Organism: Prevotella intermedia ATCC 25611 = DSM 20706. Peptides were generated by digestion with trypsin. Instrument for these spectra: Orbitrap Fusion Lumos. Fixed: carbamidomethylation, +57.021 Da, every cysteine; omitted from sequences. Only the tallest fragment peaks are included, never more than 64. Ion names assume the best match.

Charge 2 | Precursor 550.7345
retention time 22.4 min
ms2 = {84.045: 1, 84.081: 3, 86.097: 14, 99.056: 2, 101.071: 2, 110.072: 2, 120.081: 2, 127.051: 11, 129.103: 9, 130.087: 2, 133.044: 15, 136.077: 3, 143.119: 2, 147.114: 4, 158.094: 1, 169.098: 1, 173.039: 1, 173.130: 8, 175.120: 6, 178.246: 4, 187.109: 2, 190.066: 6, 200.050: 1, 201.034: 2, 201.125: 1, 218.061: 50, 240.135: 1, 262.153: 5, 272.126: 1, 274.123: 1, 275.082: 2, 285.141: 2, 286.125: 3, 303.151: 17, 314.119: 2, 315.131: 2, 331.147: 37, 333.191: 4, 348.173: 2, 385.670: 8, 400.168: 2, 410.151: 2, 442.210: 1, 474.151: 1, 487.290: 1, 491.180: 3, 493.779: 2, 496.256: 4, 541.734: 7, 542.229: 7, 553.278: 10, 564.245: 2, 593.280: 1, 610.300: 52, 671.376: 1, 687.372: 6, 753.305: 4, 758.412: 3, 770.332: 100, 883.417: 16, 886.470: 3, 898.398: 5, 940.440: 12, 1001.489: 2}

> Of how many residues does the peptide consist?
Peptide length = 10 residues.

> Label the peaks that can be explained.
175.120: y1 +R
262.153: y2 +S
333.191: y3 +A
496.256: y4 +Y
553.278: y5 +G
610.300: y6 +G
770.332: y7 +C
385.670: y7 2+
883.417: y8 +I
442.210: y8 2+
940.440: y9 +G
218.061: b2 +CG
331.147: b3 +I
491.180: b4 +C
158.094: y1-NH3
753.305: y7-NH3
200.050: b2-H2O
133.044: a1
190.066: a2
303.151: a3
541.734: p-H2O 2+
542.229: p-NH3 2+
274.123: IC internal
275.082: CGG internal
86.097: immonium L/I
136.077: immonium Y

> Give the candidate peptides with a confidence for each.
CGICGGYASR
Confidence: near certain, 99%